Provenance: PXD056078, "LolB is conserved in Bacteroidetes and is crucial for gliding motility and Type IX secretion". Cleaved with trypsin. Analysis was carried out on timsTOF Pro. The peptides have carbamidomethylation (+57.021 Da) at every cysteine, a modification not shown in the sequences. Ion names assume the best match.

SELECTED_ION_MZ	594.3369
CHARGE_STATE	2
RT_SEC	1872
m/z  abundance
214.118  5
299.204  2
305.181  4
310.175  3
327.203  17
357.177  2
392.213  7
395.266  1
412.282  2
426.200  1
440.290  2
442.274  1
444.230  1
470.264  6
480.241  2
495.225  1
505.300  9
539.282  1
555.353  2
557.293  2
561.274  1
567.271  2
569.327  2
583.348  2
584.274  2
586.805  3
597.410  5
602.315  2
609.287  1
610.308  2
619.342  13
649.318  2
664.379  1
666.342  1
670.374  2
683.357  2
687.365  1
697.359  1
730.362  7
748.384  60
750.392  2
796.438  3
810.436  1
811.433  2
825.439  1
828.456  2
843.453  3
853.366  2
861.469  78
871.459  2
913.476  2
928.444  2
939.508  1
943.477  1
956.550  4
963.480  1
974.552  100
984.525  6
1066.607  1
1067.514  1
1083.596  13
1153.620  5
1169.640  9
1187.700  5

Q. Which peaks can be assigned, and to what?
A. 305.181 [y3], 392.213 [y4], 505.300 [y5], 619.342 [y6], 310.175 [y6(2+)], 748.384 [y7], 861.469 [y8], 974.552 [y9], 214.118 [b2], 327.203 [b3], 440.290 [b4], 569.327 [b5], 602.315 [y6-NH3], 730.362 [y7-H2O], 843.453 [y8-H2O], 956.550 [y9-H2O], 666.342 [b6-NH3], 299.204 [a3], 357.177 [int. IEN], 470.264 [int. LIEN]

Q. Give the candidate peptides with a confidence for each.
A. NVLIENISSAK, 0.99

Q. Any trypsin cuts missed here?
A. No missed cleavages.

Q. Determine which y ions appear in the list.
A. y3, y4, y5, y6, y7, y8 and y9.

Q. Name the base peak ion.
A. The annotation at m/z 974.552 is y9, which stands for the last 9 residues (LIENISSAK), charge 1+.

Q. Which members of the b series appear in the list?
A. b2, b3, b4 and b5.